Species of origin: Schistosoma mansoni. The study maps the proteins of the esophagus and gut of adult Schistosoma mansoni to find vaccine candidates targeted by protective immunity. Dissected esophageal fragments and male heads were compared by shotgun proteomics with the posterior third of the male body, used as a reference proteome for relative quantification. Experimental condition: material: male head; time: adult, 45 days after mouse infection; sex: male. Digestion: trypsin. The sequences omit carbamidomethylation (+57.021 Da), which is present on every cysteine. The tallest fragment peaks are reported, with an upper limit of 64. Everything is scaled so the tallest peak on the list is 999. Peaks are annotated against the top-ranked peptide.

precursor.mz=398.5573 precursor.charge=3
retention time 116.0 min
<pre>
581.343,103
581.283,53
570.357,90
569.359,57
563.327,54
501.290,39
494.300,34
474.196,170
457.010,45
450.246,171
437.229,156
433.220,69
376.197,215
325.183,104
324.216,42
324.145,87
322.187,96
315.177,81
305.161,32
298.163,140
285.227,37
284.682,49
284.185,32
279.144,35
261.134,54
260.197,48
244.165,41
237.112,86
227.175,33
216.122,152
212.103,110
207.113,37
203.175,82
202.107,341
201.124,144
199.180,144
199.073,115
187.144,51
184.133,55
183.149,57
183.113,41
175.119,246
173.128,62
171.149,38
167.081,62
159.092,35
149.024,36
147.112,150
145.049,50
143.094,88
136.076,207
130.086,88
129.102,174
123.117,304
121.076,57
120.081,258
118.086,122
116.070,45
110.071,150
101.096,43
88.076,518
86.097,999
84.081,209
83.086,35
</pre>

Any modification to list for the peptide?
No.

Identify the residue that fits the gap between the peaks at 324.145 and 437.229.
It works out to 113.084, which fits leucine or isoleucine (L/I) (residue mass 113.084).

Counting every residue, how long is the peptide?
It has 9 residues.

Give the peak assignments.
- y1, 175.12
- y2, 322.19
- y3, 450.25
- y4, 563.33
- b2, 324.15
- b3, 437.23
- y2-NH3, 305.16
- y3-NH3, 433.22
- L/I immonium, 86.10
- H immonium, 110.07
- F immonium, 120.08
- W immonium, 159.09

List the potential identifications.
WHLPPLQFR, almost certain, 99%